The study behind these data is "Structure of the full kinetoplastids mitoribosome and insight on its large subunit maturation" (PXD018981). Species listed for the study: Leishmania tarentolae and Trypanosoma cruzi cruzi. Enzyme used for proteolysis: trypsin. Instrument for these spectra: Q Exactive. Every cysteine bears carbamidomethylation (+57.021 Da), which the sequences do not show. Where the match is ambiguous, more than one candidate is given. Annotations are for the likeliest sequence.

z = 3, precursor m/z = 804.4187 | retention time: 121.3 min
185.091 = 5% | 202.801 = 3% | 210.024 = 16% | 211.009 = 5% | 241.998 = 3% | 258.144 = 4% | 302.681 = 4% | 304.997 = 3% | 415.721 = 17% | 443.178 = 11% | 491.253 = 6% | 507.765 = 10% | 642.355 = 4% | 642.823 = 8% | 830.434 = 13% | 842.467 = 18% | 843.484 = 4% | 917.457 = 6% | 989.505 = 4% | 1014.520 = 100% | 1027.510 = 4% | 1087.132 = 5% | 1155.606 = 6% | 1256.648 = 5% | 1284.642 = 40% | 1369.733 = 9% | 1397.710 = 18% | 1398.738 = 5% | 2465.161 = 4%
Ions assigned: y9 1014.520; b12 1284.642; b8 842.467; b13 1397.710; y7(2+) 415.721; y7 830.434; PSEE internal 443.178; y9(2+) 507.765; a13 1369.733; b12(2+) 642.823; y8 917.457; b11 1155.606; y4 491.253; y11 1256.648; SP internal 185.091; b6 642.355; b3 258.144
Putative IDs: {"SGLIDRLSPSEEIPSPLEQTSR": 0.90}
Modified residues: none | Molecular formula: C102H171N29O38 | Monoisotopic mass: 2410.2340 Da | Share of listed intensity explained: 82% | Protein match: Uncharacterized protein (C3747_146g25, A0A2V2WDE8) | Position in protein: 543-564 | Organism: Trypanosoma cruzi | Neutral mass: 2410.234 Da | Order taken from the database: S1-L3, I4-R6, L7-S8, P9-E11, P16-E18, Q19-R22